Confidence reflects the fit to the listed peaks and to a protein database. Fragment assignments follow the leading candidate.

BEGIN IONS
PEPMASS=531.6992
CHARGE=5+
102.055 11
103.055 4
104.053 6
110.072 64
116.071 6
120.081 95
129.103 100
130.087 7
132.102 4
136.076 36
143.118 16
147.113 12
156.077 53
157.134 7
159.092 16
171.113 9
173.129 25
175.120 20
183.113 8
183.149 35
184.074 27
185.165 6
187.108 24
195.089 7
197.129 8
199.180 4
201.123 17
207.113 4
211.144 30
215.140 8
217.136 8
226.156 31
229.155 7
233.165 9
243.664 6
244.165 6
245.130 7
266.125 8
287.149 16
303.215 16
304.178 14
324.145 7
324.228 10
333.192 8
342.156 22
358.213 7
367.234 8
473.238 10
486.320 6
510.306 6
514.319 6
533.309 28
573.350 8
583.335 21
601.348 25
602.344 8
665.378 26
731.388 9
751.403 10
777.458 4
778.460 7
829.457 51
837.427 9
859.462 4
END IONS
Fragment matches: 156.077 (y1+), 342.156 (y2+), 665.378 (y5+), 333.192 (y5++), 859.462 (y7+), 751.403 (y13++), 304.178 (b2+), 514.319 (b4+), 601.348 (b5+), 829.457 (b7+), 324.145 (y2-H2O+), 287.149 (b2-NH3+), 583.335 (b5-H2O+), 486.320 (a4+), 573.350 (a5+), 266.125 (int(AGH)), 324.228 (int(PII)), 358.213 (int(PLF)), 473.238 (int(PLFD)), 510.306 (int(PIIW)), 110.072 (Imm-H), 120.081 (Imm-F), 159.092 (Imm-W)
Peptide: FRPLSLDVPKPLFDVAGHPIIWH, 90%
PTMs: none; Calculated mass: 2653.4533 Da; Bonds covered: 9 of 22; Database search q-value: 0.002; From protein: Mannose-1-phosphate guanyltransferase (NCU05937, Q7S2E1); Taxon: Neurospora crassa; Specificity: one end was not made by the enzyme

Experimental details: Taxonomy: Neurospora crassa. Conditions of this sample: strain: FGSC 2489; genotype: wild type; medium: Vogel's salts, pre-grown on 2% sucrose; treatment: D-galacturonic acid + L-rhamnose; dose: 1 mM each; time: 2 minute. Proteolysis was carried out with trypsin. Recorded on Q Exactive.